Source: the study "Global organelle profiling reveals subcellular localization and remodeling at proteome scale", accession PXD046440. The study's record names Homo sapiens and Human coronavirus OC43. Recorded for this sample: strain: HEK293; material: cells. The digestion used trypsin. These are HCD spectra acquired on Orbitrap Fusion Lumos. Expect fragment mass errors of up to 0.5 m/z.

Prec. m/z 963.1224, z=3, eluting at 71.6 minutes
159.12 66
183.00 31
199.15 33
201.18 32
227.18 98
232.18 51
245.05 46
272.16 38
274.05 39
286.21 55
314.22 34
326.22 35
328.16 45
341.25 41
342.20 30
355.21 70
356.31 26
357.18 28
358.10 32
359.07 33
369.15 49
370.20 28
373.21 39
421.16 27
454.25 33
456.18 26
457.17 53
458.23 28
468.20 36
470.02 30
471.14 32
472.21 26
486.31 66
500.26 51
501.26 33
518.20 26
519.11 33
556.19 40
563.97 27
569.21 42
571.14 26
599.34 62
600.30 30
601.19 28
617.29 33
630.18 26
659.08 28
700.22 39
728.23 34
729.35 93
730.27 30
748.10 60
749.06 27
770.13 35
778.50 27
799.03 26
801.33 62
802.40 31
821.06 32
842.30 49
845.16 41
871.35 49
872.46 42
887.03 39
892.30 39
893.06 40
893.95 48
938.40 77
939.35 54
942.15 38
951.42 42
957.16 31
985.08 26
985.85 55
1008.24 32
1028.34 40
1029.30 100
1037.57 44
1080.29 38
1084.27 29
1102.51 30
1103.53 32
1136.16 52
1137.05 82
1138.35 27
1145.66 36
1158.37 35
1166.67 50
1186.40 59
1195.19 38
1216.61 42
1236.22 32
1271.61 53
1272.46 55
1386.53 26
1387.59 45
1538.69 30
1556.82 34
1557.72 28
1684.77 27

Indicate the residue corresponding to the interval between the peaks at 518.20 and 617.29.
The separation is 99.09, consistent with valine (V) at residue mass 99.07.

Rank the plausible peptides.
GDIMTVLEQDTQGLDGWWLC[Carbamidomethyl]SLHGR
Conf.: 0.99

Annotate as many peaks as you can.
  159.12 imm(W)
  232.18 y2
  286.21 b3
  369.15 y3
  518.20 b5
  569.21 y5
  599.34 b6-H2O
  600.30 b6-H2O isotope
  617.29 b6
  729.35 y6
  730.27 y6 isotope
  842.30 y7
  951.42 y16++
  957.16 parent-H2O+++
  1080.29 b19++
  1102.51 b10
  1136.16 y19++
  1236.22 y21++
  1271.61 y10
  1386.53 y11
  1538.69 y13-H2O
  1556.82 y13
  1557.72 y13 isotope
  1684.77 y14

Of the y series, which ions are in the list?
y2, y3, y5, y6, y7, y10, y11, y13, y14, y16, y19 and y21.